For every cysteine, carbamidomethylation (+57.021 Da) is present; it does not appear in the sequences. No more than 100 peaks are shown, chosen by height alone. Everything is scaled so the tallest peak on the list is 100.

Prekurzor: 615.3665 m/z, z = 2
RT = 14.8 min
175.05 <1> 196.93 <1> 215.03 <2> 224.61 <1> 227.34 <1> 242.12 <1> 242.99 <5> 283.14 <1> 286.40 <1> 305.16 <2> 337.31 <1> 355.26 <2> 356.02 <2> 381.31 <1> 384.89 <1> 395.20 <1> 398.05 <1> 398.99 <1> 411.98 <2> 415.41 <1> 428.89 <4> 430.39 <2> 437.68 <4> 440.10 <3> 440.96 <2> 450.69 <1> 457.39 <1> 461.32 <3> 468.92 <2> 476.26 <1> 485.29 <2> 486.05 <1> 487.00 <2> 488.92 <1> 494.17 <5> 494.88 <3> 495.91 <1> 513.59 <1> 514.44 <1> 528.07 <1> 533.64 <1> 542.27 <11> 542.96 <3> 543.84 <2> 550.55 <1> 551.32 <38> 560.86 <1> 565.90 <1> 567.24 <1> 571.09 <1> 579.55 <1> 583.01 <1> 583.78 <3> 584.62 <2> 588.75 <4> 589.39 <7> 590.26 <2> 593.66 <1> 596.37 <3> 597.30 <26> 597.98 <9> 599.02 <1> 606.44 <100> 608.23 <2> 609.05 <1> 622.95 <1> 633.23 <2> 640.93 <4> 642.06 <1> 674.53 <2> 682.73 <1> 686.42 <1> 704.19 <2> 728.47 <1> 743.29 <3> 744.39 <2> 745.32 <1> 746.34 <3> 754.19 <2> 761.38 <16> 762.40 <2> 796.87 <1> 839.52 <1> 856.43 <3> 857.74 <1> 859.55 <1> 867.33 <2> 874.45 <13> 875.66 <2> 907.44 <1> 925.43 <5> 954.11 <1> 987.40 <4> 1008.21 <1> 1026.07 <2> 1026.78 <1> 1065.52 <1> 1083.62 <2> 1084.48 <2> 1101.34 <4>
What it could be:
1) ELIIGDRKTGK: 0.99
Molecular formula: C53H96N16O17; Precursor mass error: +3.7 ppm; Backbone bonds with an ion: 6 of 10; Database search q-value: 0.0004; From protein: ATP synthase subunit alpha (atpA, A0A2T5IN56); Residues: 165-175; Organism: Trichococcus patagoniensis; Measured neutral mass: 1228.718 Da
Fragment ions:
m/z 606.44: parent-H2O^2
m/z 551.32: y10^2
m/z 761.38: y7
m/z 874.45: y8
m/z 542.27: b10^2 or y10-H2O^2
m/z 589.39: y5
m/z 494.17: y9^2
m/z 242.99: b2
m/z 925.43: b8
m/z 987.40: y9
m/z 437.68: y8^2
m/z 743.29: y7-H2O
m/z 856.43: y8-H2O
m/z 215.03: a2
m/z 590.26: y5 13C
m/z 762.40: y7 13C

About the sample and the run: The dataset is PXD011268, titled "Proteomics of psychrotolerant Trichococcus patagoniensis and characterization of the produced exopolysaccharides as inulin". Sample species: Trichococcus patagoniensis. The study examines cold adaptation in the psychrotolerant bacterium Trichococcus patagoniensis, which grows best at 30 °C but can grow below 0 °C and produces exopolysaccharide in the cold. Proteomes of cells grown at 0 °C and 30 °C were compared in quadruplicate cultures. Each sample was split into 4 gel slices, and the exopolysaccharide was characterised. The sample: strain: DSM 18806T; material: cells; treatment: growth at 0 °C; extract: French press lysate, in-gel tryptic digest; fraction: gel slice b. Proteins were cut into peptides with trypsin. Tandem mass spectra were obtained on LTQ Orbitrap by means of CID fragmentation. Low-resolution MS/MS; allow 0.5 m/z on fragment masses.